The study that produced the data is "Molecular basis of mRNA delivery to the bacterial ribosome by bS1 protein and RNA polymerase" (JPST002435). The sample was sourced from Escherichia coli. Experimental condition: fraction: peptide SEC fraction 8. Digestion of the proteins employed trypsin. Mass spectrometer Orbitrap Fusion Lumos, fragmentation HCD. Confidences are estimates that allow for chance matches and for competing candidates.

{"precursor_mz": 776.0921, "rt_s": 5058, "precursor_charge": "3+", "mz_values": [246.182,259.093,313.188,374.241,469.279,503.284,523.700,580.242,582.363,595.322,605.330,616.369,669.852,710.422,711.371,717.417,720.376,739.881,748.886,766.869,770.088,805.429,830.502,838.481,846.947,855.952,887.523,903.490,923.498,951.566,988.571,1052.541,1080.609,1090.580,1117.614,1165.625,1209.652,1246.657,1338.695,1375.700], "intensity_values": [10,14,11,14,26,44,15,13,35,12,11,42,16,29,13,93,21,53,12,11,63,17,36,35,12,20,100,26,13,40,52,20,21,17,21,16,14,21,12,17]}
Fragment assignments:
887.52  y8
717.42  y6
770.09  precursor-H2O^3
739.88  b13-H2O^2
988.57  y9
503.28  y4
616.37  y5
951.57  b8
830.50  y7
582.36  b5
838.48  b7
710.42  b6
903.49  b16-H2O^2
469.28  b4
1080.61  b9
720.38  b12^2
1246.66  y11
1117.61  y10
855.95  b15^2
1375.70  y12
1090.58  b19^2
805.43  b14^2
669.85  b11^2
374.24  y3
1209.65  b10
259.09  internal EE
711.37  b12-H2O^2
1338.70  b11
748.89  b13^2
846.95  b15-H2O^2
313.19  b3
605.33  b10^2
246.18  y2
Rank 1: ALQK(fo)LQQIEEETGLTIEQVK
Reliability: likely
Also possible: none close
Neutral mass: 2325.254 Da